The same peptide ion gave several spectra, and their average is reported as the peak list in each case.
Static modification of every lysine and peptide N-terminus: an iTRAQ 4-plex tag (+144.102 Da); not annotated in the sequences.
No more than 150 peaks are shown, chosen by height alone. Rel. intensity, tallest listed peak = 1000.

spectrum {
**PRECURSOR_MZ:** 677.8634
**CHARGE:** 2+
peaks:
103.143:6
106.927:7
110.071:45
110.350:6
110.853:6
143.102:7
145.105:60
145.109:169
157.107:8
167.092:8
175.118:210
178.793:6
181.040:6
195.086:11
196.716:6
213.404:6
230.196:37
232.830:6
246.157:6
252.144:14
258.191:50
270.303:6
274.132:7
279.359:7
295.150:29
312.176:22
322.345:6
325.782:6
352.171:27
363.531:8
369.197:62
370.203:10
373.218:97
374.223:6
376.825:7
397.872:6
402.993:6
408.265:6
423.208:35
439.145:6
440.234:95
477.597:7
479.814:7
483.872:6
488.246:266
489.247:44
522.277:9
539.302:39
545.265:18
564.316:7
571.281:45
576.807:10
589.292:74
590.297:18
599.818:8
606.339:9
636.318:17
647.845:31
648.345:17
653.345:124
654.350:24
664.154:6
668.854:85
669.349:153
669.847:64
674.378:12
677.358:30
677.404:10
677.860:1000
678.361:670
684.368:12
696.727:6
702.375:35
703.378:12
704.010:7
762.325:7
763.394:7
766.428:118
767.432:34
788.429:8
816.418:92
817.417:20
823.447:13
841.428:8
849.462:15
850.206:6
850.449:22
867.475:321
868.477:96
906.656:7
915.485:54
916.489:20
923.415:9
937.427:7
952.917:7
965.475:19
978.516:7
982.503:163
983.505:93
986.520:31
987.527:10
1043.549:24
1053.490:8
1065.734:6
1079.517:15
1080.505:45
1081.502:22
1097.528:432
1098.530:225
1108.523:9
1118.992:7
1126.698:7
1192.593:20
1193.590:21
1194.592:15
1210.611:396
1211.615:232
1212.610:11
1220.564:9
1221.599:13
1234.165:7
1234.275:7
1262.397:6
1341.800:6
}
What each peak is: 175.118 is y1 +R, 312.176 is y2 +H, 369.197 is y3 +G, 440.234 is y4 +A, 539.302 is y5 +V, 653.345 is y6 +N, 766.428 is y7 +L, 867.475 is y8 +T, 982.503 is y9 +D, 1097.528 is y10 +D, 258.191 is b1 +I, 373.218 is b2 +D, 488.246 is b3 +D, 589.292 is b4 +T, 702.375 is b5 +L, 816.418 is b6 +N, 915.485 is b7 +V, 986.520 is b8 +A, 1043.549 is b9 +G, 157.107 is y1-H2O, 295.150 is y2-NH3, 352.171 is y3-NH3, 423.208 is y4-NH3, 522.277 is y5-NH3, 636.318 is y6-NH3, 849.462 is y8-H2O, 850.449 is y8-NH3, 965.475 is y9-NH3, 1079.517 is y10-H2O, 1080.505 is y10-NH3, 571.281 is b4-H2O, 684.368 is b5-H2O, 230.196 is a1, 674.378 is a5, 788.429 is a6, 668.854 is p-H2O²⁺, 669.349 is p-NH3²⁺, 677.860 is p²⁺, 167.092 is internal GH-CO, 195.086 is internal GH, 110.071 is immonium H, 145.109 is cleaved tag, 370.203 is y3 13C, 374.223 is b2 13C, 489.247 is b3 13C, 590.297 is b4 13C, 654.350 is y6 13C, 669.847 is p-NH3²⁺ 13C, 678.361 is p²⁺ 13C, 703.378 is b5 13C, 767.432 is y7 13C, 817.417 is b6 13C, 868.477 is y8 13C, 916.489 is b7 13C, 983.505 is y9 13C, 987.527 is b8 13C, 1081.502 is y10-NH3 13C, 1098.530 is y10 13C
Top candidate: IDDTLNVAGHR [0.99]
Formula: C54[13C]3H95N18[15N]O19
Calculated monoisotopic mass: 1353.7123 Da
Matched intensity: 81%
Backbone bonds with an ion: 10 of 10
Order not shown by the fragments: none

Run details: Taxon: Plasmodium falciparum. MS/MS fragmentation: HCD.